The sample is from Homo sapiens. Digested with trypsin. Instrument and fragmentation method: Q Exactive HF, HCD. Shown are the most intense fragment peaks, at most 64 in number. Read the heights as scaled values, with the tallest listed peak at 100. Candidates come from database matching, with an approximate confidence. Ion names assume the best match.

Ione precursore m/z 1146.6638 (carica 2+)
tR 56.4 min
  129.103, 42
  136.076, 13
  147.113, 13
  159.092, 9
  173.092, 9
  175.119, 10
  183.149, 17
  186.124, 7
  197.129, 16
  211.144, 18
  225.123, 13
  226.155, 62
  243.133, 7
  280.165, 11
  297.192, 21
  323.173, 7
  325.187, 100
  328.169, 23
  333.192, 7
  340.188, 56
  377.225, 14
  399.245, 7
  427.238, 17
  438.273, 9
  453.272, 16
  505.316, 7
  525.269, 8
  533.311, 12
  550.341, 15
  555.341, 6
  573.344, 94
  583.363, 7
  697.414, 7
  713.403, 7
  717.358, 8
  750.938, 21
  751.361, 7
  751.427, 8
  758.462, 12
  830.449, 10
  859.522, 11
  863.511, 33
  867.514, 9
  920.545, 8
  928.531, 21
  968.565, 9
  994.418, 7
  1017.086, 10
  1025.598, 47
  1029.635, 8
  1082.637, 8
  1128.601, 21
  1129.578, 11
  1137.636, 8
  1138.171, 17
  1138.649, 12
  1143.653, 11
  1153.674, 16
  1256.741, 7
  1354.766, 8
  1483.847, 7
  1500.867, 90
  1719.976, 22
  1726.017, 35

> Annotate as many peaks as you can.
147.113 -> y1 +K, 377.225 -> y3 +MV, 573.344 -> y5 +PV, 758.462 -> y7 +GK, 1143.653 -> y11, 1256.741 -> y12 +L, 1500.867 -> y14 +PF, 750.938 -> y14++, 1726.017 -> y16 +PK, 863.511 -> y16++, 920.545 -> y17++ +N, 1025.598 -> y19++ +PL, 243.133 -> b2 +(ac)-SL, 340.188 -> b3 +P, 453.272 -> b4 +L, 1719.976 -> b16, 129.103 -> y1-H2O, 1483.847 -> y14-NH3, 968.565 -> y18-NH3++, 1017.086 -> y19-NH3++, 225.123 -> b2-H2O, 183.149 -> int. LP-CO, 186.124 -> int. GK, 197.129 -> int. PV, 211.144 -> int. LP, 226.155 -> int. PK, 325.187 -> int. PLN, 328.169 -> int. PVM, 427.238 -> int. PVMV, 438.273 -> int. LPLN, 550.341 -> int. PLNPK, 583.363 -> int. PKPFL

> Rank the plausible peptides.
(ac)-SLPLNPKPFLNGLTGKPVMVK, very high